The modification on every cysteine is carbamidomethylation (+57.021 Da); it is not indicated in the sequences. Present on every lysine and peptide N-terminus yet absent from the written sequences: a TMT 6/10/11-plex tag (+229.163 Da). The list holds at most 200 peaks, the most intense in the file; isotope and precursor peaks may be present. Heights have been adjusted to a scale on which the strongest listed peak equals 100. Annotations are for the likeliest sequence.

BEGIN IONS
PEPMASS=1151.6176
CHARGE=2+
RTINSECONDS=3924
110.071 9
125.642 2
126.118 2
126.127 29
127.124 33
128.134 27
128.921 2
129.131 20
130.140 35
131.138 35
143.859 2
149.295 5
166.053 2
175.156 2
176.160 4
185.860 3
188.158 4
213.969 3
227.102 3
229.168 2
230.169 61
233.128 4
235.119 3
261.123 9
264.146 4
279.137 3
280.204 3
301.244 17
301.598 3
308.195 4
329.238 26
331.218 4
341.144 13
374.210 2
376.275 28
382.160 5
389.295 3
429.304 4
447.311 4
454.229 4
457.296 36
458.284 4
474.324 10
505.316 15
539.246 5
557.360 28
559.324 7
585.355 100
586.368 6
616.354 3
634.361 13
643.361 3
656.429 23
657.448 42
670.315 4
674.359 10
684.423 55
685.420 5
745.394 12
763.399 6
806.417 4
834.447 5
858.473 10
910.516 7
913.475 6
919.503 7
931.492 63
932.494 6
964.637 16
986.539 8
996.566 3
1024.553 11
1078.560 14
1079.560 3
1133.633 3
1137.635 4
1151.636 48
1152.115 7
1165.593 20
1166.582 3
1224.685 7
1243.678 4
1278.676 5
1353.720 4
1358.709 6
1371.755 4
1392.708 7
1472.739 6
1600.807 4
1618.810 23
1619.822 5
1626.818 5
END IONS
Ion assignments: 585.355 is b3+, 931.492 is y6+, 230.169 is intact tag, 684.423 is b4+, 457.296 is b2+, 131.138 is reporter, 130.140 is reporter, 127.124 is reporter, 126.127 is reporter, 376.275 is y1+, 557.360 is a3+, 128.134 is reporter, 329.238 is b1+, 1618.810 is y12+, 656.429 is a4+, 129.131 is reporter, 1165.593 is y8+, 301.244 is a1+, 505.316 is y2+, 1078.560 is y7+, 341.144 is internal-PEN, 634.361 is y3+, 745.394 is y4-H2O+, 1024.553 is b7+, 1224.685 is b9+, 1392.708 is y10+, 910.516 is b6+, 932.494 is y6+ iso1, 913.475 is y6-H2O+, 763.399 is y4+, 834.447 is y5+, 685.420 is b4+ iso1, 1278.676 is y9+, 1619.822 is y12+ iso1, 454.229 is internal-QVPE, 1137.635 is b8+, 429.304 is a2+, 1600.807 is y12-H2O+, 1371.755 is b10+, 1353.720 is b10-H2O+, 996.566 is a7+, 227.102 is internal-PE, 1079.560 is y7+ iso1, 616.354 is y3-H2O+, 126.118 is reporter
Sequence: VQQVPENISFPAEEEK
Estimated probability: 99%
Modifications: only the fixed ones
Formula: C97[13C]8H166N22[15N]2O33
Precursor mass error: -2.2 ppm
Intensity explained: 73%
Backbone bonds with an ion: 14 of 15
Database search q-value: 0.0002
Protein match: Isoleucine--tRNA ligase, cytoplasmic (Iars1, Q8BU30)
Residues: 2-17
Species: Mus musculus
Stretches of unproven order: P5-E6

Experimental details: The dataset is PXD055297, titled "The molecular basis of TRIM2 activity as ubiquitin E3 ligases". Species in the dataset: Homo sapiens and Mus musculus. Enzymatic digestion was performed using trypsin. Dissociation method: HCD.